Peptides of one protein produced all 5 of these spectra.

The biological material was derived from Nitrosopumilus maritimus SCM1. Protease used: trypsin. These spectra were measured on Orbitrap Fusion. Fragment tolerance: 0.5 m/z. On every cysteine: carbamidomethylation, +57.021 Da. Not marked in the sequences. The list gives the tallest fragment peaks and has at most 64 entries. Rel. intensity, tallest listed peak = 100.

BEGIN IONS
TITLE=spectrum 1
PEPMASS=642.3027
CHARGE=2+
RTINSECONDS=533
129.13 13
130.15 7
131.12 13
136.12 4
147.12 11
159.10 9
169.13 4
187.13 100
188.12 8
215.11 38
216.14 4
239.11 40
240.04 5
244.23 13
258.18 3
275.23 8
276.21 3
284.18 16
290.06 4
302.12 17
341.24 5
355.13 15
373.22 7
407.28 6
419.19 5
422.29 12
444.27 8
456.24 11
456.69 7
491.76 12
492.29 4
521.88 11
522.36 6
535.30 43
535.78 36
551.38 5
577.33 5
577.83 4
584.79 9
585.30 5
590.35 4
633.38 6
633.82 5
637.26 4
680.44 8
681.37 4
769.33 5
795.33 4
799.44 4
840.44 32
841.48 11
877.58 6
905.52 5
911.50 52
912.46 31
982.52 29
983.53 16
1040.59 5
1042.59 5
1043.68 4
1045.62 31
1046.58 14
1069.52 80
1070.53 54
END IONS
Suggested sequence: DVSAACEEFKK (prob. 0.99)
Ion assignments: 129.13: y1-H2O, 147.12: y1, 187.13: a2, 215.11: b2, 258.18: y2-NH3, 275.23: y2, 284.18: b3-H2O, 302.12: b3, 355.13: b4-H2O, 373.22: b4, 422.29: y3, 444.27: b5, 456.24: y7^2+, 491.76: y8^2+, 535.30: y9^2+, 551.38: y4, 584.79: y10^2+, 633.38: parent-H2O^2+, 680.44: y5, 681.37: y5 iso1, 840.44: y6, 841.48: y6 iso1, 911.50: y7, 912.46: y7 iso1, 982.52: y8, 983.53: y8 iso1, 1069.52: y9, 1070.53: y9 iso1

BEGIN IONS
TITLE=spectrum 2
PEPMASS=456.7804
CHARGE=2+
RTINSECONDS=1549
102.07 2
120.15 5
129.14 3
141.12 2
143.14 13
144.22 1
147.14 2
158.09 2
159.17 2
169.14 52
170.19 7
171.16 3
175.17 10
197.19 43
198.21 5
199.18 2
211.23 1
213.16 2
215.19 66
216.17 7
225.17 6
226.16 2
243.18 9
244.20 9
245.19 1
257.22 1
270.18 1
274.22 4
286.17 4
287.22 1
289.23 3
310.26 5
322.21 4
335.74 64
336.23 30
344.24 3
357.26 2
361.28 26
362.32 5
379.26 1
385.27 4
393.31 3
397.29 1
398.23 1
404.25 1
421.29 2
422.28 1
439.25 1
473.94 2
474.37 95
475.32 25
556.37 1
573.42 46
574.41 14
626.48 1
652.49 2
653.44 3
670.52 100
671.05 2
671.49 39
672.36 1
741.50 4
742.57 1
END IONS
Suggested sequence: ELPVLSVR (prob. 0.99)
Ion assignments: 102.07: a1, 175.17: y1, 215.19: a2, 225.17: b2-H2O, 243.18: b2, 274.22: y2, 322.21: b3-H2O, 335.74: y6^2+, 344.24: y3-NH3, 361.28: y3, 362.32: y3 iso1, 474.37: y4, 475.32: y4 iso1, 573.42: y5, 574.41: y5 iso1, 652.49: y6-H2O, 653.44: y6-NH3, 670.52: y6

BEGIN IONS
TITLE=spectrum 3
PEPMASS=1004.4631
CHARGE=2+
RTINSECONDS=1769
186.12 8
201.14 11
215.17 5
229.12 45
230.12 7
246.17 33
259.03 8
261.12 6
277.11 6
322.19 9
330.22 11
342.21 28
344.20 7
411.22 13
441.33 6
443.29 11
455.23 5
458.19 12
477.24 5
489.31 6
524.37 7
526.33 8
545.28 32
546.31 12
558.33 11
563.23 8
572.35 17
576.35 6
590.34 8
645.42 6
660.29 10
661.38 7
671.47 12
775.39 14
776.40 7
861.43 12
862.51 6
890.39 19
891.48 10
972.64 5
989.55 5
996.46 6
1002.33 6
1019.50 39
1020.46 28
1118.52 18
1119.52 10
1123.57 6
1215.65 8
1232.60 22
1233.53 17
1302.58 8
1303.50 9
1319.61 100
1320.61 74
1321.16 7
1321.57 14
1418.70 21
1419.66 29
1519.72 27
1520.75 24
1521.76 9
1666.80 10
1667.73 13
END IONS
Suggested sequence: VEIFTVSNVEDDDSPDAR (prob. 0.99)
Ion assignments: 201.14: a2, 229.12: b2, 246.17: y2, 342.21: b3, 344.20: y3-NH3, 441.33: y4-NH3, 458.19: y4, 489.31: b4, 545.28: y5, 546.31: y5 iso1, 572.35: b5-H2O, 590.34: b5, 660.29: y6, 671.47: b6-H2O, 775.39: y7, 890.39: y8 or b8, 972.64: b9-NH3, 989.55: b9, 1002.33: y9-NH3, 1019.50: y9, 1020.46: y9 iso1, 1118.52: y10 or b10, 1215.65: b11-H2O, 1232.60: y11, 1302.58: y12-NH3, 1319.61: y12, 1320.61: y12 iso1, 1418.70: y13, 1519.72: y14, 1520.75: y14 iso1, 1666.80: y15, 1667.73: y15 iso1

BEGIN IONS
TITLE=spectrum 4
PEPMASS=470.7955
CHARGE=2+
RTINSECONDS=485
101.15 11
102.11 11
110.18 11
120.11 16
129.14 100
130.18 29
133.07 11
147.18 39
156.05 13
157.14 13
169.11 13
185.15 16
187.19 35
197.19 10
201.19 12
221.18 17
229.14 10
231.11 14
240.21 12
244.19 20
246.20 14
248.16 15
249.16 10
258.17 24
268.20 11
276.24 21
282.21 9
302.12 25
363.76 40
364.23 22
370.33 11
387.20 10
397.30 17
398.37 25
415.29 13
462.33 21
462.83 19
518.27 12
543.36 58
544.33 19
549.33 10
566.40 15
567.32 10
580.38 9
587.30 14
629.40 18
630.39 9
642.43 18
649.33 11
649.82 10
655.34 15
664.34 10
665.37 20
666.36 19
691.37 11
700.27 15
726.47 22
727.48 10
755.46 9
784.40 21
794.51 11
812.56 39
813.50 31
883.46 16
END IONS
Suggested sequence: KGIVPAVEK (prob. 0.99)
Ion assignments: 101.15: a1, 129.14: y1-H2O, 147.18: y1, 169.11: b2-NH3, 258.17: y2-H2O, 276.24: y2, 282.21: b3-NH3, 398.37: b4, 543.36: y5, 544.33: y5 iso1, 566.40: b6, 642.43: y6, 755.46: y7, 794.51: b8, 812.56: y8

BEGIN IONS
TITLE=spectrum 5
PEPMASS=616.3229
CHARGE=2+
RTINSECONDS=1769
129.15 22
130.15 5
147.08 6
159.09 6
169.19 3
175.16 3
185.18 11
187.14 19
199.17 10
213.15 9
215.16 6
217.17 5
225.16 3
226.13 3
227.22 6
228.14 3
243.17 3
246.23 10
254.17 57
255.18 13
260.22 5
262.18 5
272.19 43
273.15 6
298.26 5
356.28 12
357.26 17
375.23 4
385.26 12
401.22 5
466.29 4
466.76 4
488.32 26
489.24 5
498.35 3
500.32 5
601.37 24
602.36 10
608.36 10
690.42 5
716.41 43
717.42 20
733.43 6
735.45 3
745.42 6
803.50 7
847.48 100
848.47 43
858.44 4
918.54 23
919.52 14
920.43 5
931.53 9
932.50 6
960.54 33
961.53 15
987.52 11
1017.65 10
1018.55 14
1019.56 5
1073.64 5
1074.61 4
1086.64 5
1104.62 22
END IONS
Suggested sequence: GTLIMDISEPR (prob. 0.99)
Ion assignments: 159.09: b2, 175.16: y1, 254.17: b3-H2O or y2-H2O, 272.19: y2 or b3, 357.26: a4, 385.26: b4, 401.22: y3, 488.32: y4, 489.24: y4 iso1, 498.35: b5-H2O, 601.37: y5, 602.36: y5 iso1, 716.41: y6, 717.42: y6 iso1, 803.50: a8, 847.48: y7, 848.47: y7 iso1, 960.54: y8, 961.53: y8 iso1, 1073.64: y9, 1074.61: y9 iso1

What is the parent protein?
Glutamyl-tRNA reductase (hemA, A9A333).

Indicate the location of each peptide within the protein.
DVSAACEEFKK (30-40), VEIFTVSNVEDDDSPDAR (56-73), GTLIMDISEPR (290-300), KGIVPAVEK (332-340), ELPVLSVR (345-352).

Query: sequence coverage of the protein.
Covered residues: 57/358 (16%).